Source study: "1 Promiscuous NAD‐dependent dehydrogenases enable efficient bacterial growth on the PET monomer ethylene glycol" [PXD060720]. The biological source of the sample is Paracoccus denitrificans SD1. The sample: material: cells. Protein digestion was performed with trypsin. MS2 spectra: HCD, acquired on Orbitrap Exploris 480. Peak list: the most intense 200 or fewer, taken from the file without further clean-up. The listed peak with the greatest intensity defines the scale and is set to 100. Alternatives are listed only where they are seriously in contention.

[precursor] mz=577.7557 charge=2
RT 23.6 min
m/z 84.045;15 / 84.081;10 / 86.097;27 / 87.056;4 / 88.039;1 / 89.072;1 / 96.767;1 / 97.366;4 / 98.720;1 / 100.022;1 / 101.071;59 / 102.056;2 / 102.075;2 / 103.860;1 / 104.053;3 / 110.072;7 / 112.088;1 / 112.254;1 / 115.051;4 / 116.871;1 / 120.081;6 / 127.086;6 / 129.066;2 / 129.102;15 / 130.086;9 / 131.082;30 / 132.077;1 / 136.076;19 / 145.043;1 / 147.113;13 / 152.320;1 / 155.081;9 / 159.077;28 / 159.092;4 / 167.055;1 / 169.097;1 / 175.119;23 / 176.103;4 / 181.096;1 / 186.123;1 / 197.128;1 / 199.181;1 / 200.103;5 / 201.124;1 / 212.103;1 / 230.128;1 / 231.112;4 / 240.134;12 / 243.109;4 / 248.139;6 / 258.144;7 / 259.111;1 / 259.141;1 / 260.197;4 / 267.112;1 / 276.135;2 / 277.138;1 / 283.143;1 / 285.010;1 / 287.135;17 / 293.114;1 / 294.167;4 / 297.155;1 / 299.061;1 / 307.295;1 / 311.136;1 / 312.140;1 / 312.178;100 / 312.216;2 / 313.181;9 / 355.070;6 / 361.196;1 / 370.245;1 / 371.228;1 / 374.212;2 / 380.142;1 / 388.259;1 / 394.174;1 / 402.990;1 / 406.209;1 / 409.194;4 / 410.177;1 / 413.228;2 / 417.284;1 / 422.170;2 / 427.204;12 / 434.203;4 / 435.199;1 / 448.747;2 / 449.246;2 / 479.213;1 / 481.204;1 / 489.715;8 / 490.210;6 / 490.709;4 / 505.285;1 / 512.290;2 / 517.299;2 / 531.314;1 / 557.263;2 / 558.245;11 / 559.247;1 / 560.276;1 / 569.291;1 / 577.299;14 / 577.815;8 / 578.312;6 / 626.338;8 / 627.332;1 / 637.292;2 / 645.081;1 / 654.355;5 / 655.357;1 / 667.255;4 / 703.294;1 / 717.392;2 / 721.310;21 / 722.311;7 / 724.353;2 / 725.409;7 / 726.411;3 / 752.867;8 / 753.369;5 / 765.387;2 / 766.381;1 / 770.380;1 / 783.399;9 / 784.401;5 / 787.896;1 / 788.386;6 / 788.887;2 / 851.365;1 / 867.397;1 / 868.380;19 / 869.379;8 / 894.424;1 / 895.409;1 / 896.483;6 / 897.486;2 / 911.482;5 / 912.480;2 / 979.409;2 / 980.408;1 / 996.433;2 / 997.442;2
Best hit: SAQFYMN(+0.98)HR (0.99)
Error: -0.5 ppm; Matched intensity: 56%; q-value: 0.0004; From protein: Small ribosomal subunit protein uS2 (rpsB, A1B8E9); Organism: Paracoccus denitrificans; Observed mass: 1153.497 Da; Order not shown by the fragments: S1-A2
Fragment assignments: 84.05 imm. Q-NH3, 101.07 imm. Q, 102.08 imm. Q isotope, 104.05 imm. M, 110.07 imm. H, 112.09 imm. R-NH3, 120.08 imm. F, 131.08 a2, 136.08 imm. Y, 159.08 b2, 175.12 y1, 200.10 int. AQ, 248.14 int. QF-CO, 259.14 a3, 276.14 int. QF, 277.14 int. QF isotope, 287.14 b3, 294.17 y2-H2O, 312.18 y2, 313.18 y2 isotope, 406.21 a4, 409.19 y3-H2O, 410.18 y3-NH3, 427.20 y3, 434.20 b4, 490.21 y7-NH3 2+, 490.71 y7-NH3 2+ isotope, 558.25 y4, 559.25 y4 isotope, 721.31 y5, 722.31 y5 isotope, 868.38 y6, 869.38 y6 isotope, 979.41 y7-NH3, 980.41 y7-NH3 isotope, 996.43 y7, 997.44 y7 isotope